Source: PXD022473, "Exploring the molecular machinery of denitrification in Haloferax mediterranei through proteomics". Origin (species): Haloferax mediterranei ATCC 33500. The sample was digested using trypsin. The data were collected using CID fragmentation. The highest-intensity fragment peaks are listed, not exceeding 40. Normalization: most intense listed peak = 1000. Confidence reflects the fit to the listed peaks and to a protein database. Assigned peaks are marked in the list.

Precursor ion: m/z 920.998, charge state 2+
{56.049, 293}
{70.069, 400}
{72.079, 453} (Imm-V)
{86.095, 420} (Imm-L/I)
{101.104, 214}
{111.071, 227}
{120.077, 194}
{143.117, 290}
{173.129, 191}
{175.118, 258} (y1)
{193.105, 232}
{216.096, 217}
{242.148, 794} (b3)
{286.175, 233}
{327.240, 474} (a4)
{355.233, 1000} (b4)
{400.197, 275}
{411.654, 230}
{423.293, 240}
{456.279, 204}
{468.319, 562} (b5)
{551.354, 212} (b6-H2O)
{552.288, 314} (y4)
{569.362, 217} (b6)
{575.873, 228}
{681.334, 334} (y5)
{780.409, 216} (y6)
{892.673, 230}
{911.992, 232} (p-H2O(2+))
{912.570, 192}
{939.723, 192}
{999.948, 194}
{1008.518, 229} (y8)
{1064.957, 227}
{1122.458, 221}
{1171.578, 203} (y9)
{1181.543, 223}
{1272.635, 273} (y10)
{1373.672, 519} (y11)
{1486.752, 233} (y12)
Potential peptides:
1) LAGILTTYDLVEFMVR	99%
Mods: none
Elemental formula: C85H137N19O24S
Theoretical neutral mass: 1839.9805 Da
Explained intensity: 57%
Bond coverage: 10 of 15
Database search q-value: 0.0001
Organism: Haloferax mediterranei
Precursor neutral mass: 1839.981 Da